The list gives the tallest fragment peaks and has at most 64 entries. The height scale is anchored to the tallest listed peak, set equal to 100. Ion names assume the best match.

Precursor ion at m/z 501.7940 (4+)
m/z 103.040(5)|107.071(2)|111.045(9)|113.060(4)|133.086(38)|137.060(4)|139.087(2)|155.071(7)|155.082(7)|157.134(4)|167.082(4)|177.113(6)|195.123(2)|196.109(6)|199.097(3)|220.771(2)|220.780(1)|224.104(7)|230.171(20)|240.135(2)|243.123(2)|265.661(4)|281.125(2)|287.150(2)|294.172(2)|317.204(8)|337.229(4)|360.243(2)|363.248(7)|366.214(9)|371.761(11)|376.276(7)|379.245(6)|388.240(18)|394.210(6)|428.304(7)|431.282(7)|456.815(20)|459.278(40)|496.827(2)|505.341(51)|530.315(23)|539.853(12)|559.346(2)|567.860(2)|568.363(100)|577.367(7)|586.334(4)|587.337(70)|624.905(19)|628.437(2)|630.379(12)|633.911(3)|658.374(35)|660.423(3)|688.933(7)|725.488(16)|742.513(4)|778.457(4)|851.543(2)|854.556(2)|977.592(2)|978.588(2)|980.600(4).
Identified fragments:
376.276,y1
742.513,y4
371.761,y4 2+
428.304,y5 2+
456.815,y6 2+
505.341,y7 2+
337.229,y7 3+
317.204,b1
388.240,b2
459.278,b3
530.315,b4
587.337,b5
658.374,b6
628.437,y3-NH3
725.488,y4-NH3
363.248,y4-NH3 2+
496.827,y7-NH3 2+
539.853,y8-H3PO4 2+
568.363,y9-H3PO4 2+
624.905,y10-H3PO4 2+
660.423,y11-H3PO4 2+
688.933,y12-H3PO4 2+
360.243,a2
431.282,a3
559.346,a5
630.379,a6
155.082,int PG
230.171,whole tag
Putative IDs:
1. [TMT6plex]-SAAAGALGS[Phospho]PGLPLRK[TMT6plex] (almost certain)
Formula: C80[13C]8H153N22[15N]2O26P; Calculated monoisotopic mass: 2003.1335 Da; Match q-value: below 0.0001; Protein match: Liprin-alpha-3 (Ppfia3, P60469); Protein positions: 1156-1171; Taxon: Mus musculus; Neutral mass: 2003.147 Da; Order not fixed by the main ion series: L7-S9, P13-R15

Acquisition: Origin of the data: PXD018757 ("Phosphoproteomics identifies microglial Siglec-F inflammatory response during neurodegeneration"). Sampled organism(s): Mus musculus. Sample conditions: method: TMT labelled, phosphopeptide enrichment, LC-MS/MS. Protease for the digest: trypsin. Precursors were fragmented using HCD.